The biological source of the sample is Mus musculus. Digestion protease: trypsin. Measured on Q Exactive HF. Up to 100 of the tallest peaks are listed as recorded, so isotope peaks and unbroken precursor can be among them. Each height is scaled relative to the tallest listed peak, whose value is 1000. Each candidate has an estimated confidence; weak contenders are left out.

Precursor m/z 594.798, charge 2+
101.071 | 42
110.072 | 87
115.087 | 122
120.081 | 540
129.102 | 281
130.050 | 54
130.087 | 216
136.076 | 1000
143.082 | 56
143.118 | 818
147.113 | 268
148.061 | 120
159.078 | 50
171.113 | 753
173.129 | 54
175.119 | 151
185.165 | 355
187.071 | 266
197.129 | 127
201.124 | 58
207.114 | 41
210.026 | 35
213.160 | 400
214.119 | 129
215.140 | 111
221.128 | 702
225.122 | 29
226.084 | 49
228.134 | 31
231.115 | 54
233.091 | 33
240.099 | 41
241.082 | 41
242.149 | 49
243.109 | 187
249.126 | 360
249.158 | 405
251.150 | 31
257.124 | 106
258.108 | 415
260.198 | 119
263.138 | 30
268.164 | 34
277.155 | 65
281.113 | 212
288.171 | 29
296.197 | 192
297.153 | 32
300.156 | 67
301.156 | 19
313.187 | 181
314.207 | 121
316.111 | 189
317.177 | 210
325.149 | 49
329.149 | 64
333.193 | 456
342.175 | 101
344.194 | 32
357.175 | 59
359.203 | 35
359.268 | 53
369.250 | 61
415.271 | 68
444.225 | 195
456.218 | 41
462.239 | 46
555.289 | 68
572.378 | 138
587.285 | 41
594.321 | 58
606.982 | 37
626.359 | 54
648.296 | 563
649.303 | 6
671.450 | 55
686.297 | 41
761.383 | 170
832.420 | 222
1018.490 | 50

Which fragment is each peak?
y1-H2O at 129.102, y1-NH3 at 130.087, a2 at 143.118, y1 at 147.113, b2 at 171.113, b3 at 242.149, int. AAD at 258.108, int. DAL at 300.156, int. GEE at 316.111, y2 at 333.193, b4 at 357.175, y3-H2O at 444.225, y3 at 462.239, y5 at 648.296, y5 M+1 at 649.303, y6 at 761.383, y7 at 832.420, y9 at 1018.490

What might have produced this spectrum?
VAADALGEEWK
ID confidence: very strong, 99%

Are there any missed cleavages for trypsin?
No missed sites.

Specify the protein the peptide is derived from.
Small ribosomal subunit protein eS6 (Rps6, P62754), residues 36 to 46.